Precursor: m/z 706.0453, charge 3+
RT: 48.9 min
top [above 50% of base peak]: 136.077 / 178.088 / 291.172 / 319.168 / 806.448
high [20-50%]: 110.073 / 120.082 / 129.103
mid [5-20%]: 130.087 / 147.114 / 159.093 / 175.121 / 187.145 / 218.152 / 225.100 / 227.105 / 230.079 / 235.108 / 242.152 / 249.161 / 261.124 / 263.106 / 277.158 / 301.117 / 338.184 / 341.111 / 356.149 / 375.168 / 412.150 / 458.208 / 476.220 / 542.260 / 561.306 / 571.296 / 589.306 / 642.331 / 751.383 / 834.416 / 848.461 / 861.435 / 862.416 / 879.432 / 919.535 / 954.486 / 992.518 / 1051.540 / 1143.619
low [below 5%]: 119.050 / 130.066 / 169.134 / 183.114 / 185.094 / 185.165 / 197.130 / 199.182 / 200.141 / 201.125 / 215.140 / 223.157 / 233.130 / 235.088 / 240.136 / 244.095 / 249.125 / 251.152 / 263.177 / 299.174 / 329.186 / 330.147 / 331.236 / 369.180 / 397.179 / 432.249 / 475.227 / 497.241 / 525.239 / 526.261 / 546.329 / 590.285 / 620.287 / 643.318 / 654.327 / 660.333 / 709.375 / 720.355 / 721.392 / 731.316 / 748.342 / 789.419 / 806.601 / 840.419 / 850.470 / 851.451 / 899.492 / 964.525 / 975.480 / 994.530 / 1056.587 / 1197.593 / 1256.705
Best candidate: [Acetyl]-LYLQDNAISHIPYNTLAK
Conf.: 99%
Calculated mass: 2115.1001 Da
Error: +6.6 ppm
Cleavages seen: 12 of 17
Protein: Leucine-rich repeat transmembrane protein FLRT1 (FLRT1, Q9NZU1)
Residues: 275-292
Protein's organism: Homo sapiens
Neutral mass: 2115.114 Da
Peaks accounted for: 147.114 y1; 218.152 y2; 331.236 y3; 546.329 y5; 806.448 y7; 919.535 y8; 1056.587 y9; 1143.619 y10; 1256.705 y11; 721.392 y13++; 899.492 y16++; 319.168 b2; 432.249 b3; 1197.593 b10; 129.103 y1-H2O; 130.087 y1-NH3; 200.141 y2-H2O; 201.125 y2-NH3; 789.419 y7-NH3; 590.285 b10-H2O++; 834.416 b14-NH3++; 291.172 a2; 299.174 int NAI; 301.117 int DNA; 329.186 int NTL; 338.184 int ISH; 375.168 int PYN; 476.220 int PYNT; 589.306 int PYNTL; 110.073 imm. H; 136.077 imm. Y

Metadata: Sample species: Homo sapiens. Cleavage enzyme: trypsin. The data were collected using HCD fragmentation.